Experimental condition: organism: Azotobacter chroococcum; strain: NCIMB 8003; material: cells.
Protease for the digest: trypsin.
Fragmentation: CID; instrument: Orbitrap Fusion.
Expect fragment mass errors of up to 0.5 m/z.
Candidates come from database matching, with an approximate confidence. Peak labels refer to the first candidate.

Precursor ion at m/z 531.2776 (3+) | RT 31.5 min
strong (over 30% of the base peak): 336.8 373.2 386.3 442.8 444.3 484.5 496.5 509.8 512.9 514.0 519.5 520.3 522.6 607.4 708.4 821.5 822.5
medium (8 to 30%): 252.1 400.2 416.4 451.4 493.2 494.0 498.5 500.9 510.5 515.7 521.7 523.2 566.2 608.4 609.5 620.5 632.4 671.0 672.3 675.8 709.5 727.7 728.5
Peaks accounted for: 373.2 = y_3 +PTR, 444.3 = y_4 +A, 607.4 = y_5 +Y, 708.4 = y_6 +T, 821.5 = y_7 +L, 671.0 = y_12(2+), 672.3 = b_6, 336.8 = b_6(2+), 386.3 = b_7(2+) +V, 442.8 = b_8(2+) +L, 493.2 = b_9(2+) +T, 484.5 = b_9-18(2+), 252.1 = b_2 or b_7-18(3+), 608.4 = y_5 13C, 822.5 = y_7 13C
Best match: HNGPEHVLTYAPTR (secure)
PTMs: none | Molecular formula: C70H106N22O21 | Calculated mass: 1590.7903 Da | Error: +13.0 ppm | Matched intensity: 51% | Cleavages seen: 7 of 13 | Order not fixed by the main ion series: H1-N2, G3-H6, P12-R14